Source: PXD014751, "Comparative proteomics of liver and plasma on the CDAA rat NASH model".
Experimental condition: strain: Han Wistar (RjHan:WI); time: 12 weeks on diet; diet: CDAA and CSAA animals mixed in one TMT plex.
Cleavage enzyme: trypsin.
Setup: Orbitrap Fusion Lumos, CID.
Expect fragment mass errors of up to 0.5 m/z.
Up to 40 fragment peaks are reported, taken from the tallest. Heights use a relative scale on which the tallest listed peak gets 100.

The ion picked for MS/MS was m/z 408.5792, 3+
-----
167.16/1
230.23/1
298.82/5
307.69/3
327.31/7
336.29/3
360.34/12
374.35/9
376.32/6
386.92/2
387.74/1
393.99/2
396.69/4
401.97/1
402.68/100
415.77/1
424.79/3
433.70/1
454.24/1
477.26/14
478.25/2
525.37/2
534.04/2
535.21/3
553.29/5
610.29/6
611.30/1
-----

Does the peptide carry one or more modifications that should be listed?
Yes, it is modified: a TMT 6/10/11-plex tag on the N-terminus and a TMT 6/10/11-plex tag on K7.

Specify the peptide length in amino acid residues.
7 residues long.

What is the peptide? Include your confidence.
1. (tmt)-HSVGHTK(tmt)	99%

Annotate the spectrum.
402.68 is p-H2O^3+, 477.26 is y2, 374.35 is b5^2+, 327.31 is y4-H2O^2+, 610.29 is b4, 376.32 is y1, 553.29 is b3, 424.79 is b6^2+, 535.21 is b3-H2O, 336.29 is y4^2+, 307.69 is y3^2+, 478.25 is y2 isotope, 611.30 is b4 isotope

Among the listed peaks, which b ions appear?
b3, b4, b5 and b6.

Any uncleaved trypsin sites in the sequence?
No site was missed.

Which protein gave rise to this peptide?
Glutaminase liver isoform, mitochondrial (Gls2, P28492), residues 206 to 212 (shared; other genes: 1).

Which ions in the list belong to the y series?
y1, y2, y3 and y4.